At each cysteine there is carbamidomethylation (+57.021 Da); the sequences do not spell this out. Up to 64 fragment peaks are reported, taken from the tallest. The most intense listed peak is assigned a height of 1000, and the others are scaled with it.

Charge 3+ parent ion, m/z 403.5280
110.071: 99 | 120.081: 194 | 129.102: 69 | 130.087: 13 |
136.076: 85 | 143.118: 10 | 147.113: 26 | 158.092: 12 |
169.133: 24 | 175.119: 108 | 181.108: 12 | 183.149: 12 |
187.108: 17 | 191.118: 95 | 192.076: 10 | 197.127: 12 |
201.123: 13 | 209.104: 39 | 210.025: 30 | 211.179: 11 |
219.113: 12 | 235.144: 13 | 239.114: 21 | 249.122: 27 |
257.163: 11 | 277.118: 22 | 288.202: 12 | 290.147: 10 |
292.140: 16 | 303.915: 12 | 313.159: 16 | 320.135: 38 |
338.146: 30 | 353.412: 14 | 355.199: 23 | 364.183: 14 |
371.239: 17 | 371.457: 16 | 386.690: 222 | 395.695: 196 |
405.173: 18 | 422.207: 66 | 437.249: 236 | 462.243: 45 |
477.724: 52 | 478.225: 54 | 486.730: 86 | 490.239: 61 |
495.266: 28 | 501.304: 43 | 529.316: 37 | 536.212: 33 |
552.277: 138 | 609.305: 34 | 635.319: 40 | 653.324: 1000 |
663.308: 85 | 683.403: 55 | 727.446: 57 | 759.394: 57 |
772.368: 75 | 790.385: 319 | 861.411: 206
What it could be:
1) AFEAHTDYVR (near certain, 99%)
Chemical formula: C54H77N15O17; Intensity explained: 71%; Bond coverage: 6 of 9; Neutral mass: 1207.562 Da; Residues the ladder does not order: A1-F2, E3-A4, Y8-V9
Peak identities: 110.071 -> H immonium, 120.081 -> F immonium, 136.076 -> Y immonium, 158.092 -> y1-NH3, 175.119 -> y1, 181.108 -> internal AH-CO, 191.118 -> a2, 209.104 -> internal AH, 219.113 -> b2, 239.114 -> internal HT, 249.122 -> internal FE-CO, 257.163 -> y2-NH3, 277.118 -> internal FE, 320.135 -> internal EAH-H2O, 338.146 -> internal EAH, 386.690 -> y6-H2O 2+, 395.695 -> y6 2+, 422.207 -> y7-H2O 2+, 437.249 -> y3, 486.730 -> y8-H2O 2+, 552.277 -> y4, 635.319 -> y5-H2O, 653.324 -> y5, 772.368 -> y6-H2O, 790.385 -> y6

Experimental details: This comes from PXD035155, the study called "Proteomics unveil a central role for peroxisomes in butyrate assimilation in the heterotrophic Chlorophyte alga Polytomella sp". Organism(s): Polytomella sp. SAG 198.80. Conditions of this sample: strain: SAG 198.80; material: cells; medium: HAP medium with acetate (1 gC/L); time: exponential growth phase. Enzymatic digestion was performed using trypsin. Run on Q Exactive HF.